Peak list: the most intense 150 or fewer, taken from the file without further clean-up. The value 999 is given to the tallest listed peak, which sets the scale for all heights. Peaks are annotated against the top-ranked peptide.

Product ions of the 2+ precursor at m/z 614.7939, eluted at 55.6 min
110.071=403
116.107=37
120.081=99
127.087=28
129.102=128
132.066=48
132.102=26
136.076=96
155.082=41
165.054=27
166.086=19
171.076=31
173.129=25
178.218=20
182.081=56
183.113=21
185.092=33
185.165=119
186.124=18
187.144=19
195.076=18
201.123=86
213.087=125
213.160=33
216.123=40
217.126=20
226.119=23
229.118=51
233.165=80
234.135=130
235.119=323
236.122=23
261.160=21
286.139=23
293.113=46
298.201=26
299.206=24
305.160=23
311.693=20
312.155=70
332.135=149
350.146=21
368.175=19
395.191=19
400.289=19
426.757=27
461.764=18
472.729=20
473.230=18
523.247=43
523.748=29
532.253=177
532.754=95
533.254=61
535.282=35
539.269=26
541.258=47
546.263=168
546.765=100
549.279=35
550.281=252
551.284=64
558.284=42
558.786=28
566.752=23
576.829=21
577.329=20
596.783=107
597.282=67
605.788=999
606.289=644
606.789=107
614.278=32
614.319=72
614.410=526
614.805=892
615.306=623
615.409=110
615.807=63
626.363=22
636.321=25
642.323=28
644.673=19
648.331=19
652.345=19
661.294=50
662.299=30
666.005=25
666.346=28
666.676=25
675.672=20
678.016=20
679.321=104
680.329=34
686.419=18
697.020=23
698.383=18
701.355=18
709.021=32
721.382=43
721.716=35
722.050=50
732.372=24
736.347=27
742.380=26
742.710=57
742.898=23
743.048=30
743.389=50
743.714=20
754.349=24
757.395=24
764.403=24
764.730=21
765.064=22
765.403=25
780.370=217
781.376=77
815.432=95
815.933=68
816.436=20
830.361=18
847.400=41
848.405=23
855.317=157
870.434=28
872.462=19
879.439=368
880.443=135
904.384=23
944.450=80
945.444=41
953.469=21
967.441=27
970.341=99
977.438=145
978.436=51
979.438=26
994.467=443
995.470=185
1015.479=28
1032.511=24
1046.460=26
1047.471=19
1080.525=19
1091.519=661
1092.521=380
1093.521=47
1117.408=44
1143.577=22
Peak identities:
m/z 166.086: y1+
m/z 550.281: y4+
m/z 679.321: y5+
m/z 780.370: y6+
m/z 879.439: y7+
m/z 994.467: y8+
m/z 1091.519: y9+
m/z 546.263: y9++
m/z 235.119: b2+
m/z 350.146: b3+
m/z 532.253: b9++
m/z 305.160: y2-NH3+
m/z 977.438: y8-NH3+
m/z 332.135: b3-H2O+
m/z 661.294: b6-H2O+
m/z 523.247: b9-H2O++
m/z 605.788: precursor-H2O++
m/z 173.129: int(VT-CO)
m/z 183.113: int(VT-H2O)
m/z 185.092: int(PD-CO)
m/z 201.123: int(VT)
m/z 213.087: int(PD)
m/z 312.155: int(PDV)
m/z 110.071: imm(H)
m/z 120.081: imm(F)
m/z 236.122: b2+ 13C
m/z 523.748: b9-H2O++ 13C
m/z 532.754: b9++ 13C
m/z 533.254: b9++ 13C2
m/z 546.765: y9++ 13C
m/z 551.284: y4+ 13C
m/z 606.289: precursor-H2O++ 13C
m/z 606.789: precursor-H2O++ 13C2
m/z 662.299: b6-H2O+ 13C
m/z 680.329: y5+ 13C
m/z 781.376: y6+ 13C
m/z 880.443: y7+ 13C
m/z 978.436: y8-NH3+ 13C
m/z 979.438: y8-NH3+ 13C2
m/z 995.470: y8+ 13C
m/z 1092.521: y9+ 13C
m/z 1093.521: y9+ 13C2
Top hit: HPDVTEPMRF, 0.99
PTMs: none
Calculated monoisotopic mass: 1227.5706 Da
Precursor error: +2.1 ppm
Backbone bonds with an ion: 7 of 9
Protein: Ral GTPase-activating protein subunit alpha-2 (RALGAPA2, Q2PPJ7)
Position in protein: 702-711
Organism: Homo sapiens
Observed mass: 1227.573 Da
Residues whose order the peaks leave open: P7-R9

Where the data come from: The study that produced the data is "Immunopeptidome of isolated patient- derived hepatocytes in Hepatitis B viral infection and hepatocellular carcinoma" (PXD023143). Species sampled: Homo sapiens. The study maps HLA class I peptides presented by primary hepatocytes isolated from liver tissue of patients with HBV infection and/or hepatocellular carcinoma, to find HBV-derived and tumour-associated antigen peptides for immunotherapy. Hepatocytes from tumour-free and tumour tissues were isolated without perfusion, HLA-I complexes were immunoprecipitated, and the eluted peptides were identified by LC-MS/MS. Note that the peptides were measured with no protease digestion. Spectra were acquired by HCD fragmentation; the instrument was Orbitrap Fusion Lumos.